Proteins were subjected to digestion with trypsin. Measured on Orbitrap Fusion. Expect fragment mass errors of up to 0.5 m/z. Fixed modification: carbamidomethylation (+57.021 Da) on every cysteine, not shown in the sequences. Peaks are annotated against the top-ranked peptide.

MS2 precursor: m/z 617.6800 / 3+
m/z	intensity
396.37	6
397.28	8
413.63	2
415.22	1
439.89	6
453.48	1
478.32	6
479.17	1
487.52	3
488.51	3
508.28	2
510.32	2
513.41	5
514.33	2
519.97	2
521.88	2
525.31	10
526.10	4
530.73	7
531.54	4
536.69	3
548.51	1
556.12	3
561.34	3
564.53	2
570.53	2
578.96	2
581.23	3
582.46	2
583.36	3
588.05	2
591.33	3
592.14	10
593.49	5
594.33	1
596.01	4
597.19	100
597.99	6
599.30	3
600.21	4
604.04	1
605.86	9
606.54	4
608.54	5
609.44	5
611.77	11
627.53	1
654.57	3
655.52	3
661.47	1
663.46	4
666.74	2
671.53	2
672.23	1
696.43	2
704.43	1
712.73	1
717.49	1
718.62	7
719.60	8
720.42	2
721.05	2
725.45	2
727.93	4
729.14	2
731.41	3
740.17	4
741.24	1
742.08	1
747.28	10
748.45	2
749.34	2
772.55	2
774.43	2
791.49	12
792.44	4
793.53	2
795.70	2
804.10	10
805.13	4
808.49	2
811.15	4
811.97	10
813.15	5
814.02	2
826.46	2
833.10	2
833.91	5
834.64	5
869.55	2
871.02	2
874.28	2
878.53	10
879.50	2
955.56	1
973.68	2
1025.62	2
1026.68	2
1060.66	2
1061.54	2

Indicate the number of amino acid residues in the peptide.
It has 17 residues.

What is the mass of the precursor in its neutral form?
The calculation (m/z − 1.00728) × 3 returns 1850.018 Da.

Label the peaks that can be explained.
y3 at 397.28 | y4 at 510.32 | y7 at 791.49 | y8 at 878.53 | y9 at 1025.62 | b5 at 525.31 | b8 at 826.46 | y15-H2O++ at 804.10 | p-H2O+++ at 611.77 | y7 isotope at 792.44 | y8 isotope at 879.50 | y9 isotope at 1026.68

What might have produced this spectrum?
LLQGLEATFSPLALSYK
Assignment confidence: 0.99
Also possible: none close